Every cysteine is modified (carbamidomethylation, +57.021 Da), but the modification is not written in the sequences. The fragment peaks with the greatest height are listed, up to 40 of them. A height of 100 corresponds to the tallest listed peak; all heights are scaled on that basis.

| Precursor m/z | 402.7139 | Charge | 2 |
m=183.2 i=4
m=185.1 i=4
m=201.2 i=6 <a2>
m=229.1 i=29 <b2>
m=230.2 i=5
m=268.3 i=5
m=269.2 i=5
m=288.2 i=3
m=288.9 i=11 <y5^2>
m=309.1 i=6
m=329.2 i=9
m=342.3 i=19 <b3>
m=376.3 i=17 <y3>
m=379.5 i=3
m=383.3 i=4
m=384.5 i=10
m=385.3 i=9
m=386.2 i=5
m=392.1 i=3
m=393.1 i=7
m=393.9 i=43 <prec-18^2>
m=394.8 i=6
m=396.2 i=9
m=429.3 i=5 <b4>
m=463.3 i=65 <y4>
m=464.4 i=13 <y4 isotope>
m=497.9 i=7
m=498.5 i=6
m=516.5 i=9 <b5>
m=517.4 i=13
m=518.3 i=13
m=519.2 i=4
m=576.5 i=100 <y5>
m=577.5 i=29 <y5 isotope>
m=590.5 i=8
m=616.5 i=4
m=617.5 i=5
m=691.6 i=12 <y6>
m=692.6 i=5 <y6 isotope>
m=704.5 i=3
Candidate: LDISSNR
Assignment confidence: 0.70
Competing matches: IDISSNR [0.15]; IDLSSNR [0.15]

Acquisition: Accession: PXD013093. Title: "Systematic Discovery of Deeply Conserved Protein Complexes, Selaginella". In terms of species, the sample is from Selaginella moellendorffii. Experimental condition: run type: fraction series; material: green tissue; extract: native protein extract, size exclusion chromatography; fraction: SEC fraction 33. Digestion protease: trypsin. Acquisition was done on Orbitrap Fusion Lumos. Fragment tolerance: 0.5 m/z.